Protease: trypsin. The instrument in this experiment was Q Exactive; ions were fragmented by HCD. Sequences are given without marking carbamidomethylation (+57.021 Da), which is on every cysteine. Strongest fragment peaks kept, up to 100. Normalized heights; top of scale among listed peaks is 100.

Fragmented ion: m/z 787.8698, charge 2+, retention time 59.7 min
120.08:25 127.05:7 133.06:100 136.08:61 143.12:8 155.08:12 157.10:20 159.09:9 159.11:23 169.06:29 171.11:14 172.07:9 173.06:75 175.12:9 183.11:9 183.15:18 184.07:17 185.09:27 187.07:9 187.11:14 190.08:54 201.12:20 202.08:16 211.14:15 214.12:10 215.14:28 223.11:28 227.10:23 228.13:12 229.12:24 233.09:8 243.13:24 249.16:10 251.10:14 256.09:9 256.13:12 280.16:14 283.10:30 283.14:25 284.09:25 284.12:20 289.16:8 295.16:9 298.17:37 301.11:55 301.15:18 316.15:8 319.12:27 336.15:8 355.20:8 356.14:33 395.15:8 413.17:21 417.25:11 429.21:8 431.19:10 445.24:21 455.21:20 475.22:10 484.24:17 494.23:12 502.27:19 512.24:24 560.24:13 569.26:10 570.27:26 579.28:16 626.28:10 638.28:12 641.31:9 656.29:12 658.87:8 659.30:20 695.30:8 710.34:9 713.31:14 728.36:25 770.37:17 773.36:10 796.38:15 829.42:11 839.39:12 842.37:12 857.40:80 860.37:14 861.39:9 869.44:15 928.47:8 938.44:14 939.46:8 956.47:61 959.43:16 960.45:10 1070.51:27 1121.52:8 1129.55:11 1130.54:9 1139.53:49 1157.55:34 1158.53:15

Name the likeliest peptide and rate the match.
1. SPIFGPEEVNSVEGN (almost certain, 99%)

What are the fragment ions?
- imm F, 120.08
- y1, 133.06
- GP internal, 155.08
- a2, 157.10
- SV-CO internal, 159.11
- EG-H2O internal, 169.06
- y2-H2O, 172.07
- y2-NH3, 173.06
- PI-CO internal, 183.15
- NS-H2O internal, 184.07
- b2, 185.09
- EG internal, 187.07
- SV internal, 187.11
- y2, 190.08
- EV-CO internal, 201.12
- NS internal, 202.08
- PI internal, 211.14
- VN internal, 214.12
- PE internal, 227.10
- EV internal, 229.12
- b3-H2O, 280.16
- VNS-H2O internal, 283.14
- GPE internal, 284.12
- b3, 298.17
- y3-H2O, 301.11
- VNS internal, 301.15
- SVE internal, 316.15
- y3, 319.12
- PEE internal, 356.14
- GPEE internal, 413.17
- a4, 417.25
- FGPE internal, 431.19
- b4, 445.24
- PEEV internal, 455.21
- b5, 502.27
- PEEVNS internal, 656.29
- b7-H2O, 710.34
- b7, 728.36
- b8-H2O, 839.39
- b8, 857.40
- a9, 928.47
- b9, 956.47
- b10, 1070.51
- a11, 1129.55
- b11-H2O, 1139.53
- b11, 1157.55

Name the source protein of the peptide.
Polymeric immunoglobulin receptor (PIGR, P01833), residues 20 to 34.

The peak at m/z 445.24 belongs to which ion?
The m/z 445.24 peak is b4, meaning the first 4 residues (SPIF), charge 1+.